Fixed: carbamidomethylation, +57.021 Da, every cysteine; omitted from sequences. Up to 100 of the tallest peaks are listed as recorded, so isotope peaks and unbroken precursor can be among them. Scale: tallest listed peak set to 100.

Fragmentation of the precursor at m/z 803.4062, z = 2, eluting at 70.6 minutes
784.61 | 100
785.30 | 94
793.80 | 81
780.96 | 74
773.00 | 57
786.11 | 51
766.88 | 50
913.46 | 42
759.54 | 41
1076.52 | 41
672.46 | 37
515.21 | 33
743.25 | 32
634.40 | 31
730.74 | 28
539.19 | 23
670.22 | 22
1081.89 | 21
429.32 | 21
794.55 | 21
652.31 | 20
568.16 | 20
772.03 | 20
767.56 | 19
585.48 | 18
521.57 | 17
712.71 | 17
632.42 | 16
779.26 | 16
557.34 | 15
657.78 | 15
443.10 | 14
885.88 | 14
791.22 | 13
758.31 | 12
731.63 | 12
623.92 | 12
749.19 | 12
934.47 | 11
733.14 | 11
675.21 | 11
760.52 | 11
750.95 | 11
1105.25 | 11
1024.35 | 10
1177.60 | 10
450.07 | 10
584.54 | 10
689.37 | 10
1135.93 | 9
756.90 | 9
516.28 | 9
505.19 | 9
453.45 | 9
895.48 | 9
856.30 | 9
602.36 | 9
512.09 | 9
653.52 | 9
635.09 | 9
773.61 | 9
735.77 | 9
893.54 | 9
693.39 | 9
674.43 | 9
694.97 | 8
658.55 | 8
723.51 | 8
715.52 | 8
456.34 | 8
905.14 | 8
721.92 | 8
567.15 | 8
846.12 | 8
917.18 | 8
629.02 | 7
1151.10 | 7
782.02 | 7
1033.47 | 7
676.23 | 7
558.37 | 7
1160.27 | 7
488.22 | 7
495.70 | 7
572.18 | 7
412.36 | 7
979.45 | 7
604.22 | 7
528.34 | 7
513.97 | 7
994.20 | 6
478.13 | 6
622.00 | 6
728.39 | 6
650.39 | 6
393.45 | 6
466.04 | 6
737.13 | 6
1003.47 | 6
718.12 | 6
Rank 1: ANNTEYGLASGVFTR[Label:13C(6)] - 0.99
Mods: a heavy SILAC label on R15
Molecular formula: C63[13C]6H106N20O24
Monoisotopic mass: 1604.7890 Da
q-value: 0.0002
Source protein: Mitochondrial 10-formyltetrahydrofolate dehydrogenase (Aldh1l2, Q8K009)
Location: 848-862
Order not shown by the fragments: A1-E5, G7-L8, F13-R15
Assignments: 913.46: y9, 1076.52: y10, 672.46: y6, 743.25: y7, 429.32: y3, 794.55: prec-H2O^2, 585.48: y5, 934.47: b9, 675.21: b6-H2O, 1177.60: b12, 512.09: b5-H2O, 693.39: b6, 412.36: y3-NH3, 528.34: y4, 1003.47: b10-H2O

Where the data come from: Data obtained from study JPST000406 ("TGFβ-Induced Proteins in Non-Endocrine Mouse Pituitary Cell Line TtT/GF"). The sample was obtained from Mus musculus. The sample: strain: TtT/GF; material: cultured cells; silac mix: vehicle (light) and SB431542 TGFβ receptor I inhibitor (heavy); fraction: fraction 13. The digestion used trypsin. The data come from LTQ Orbitrap. Fragments were measured at unit resolution, so match them within 0.5 m/z.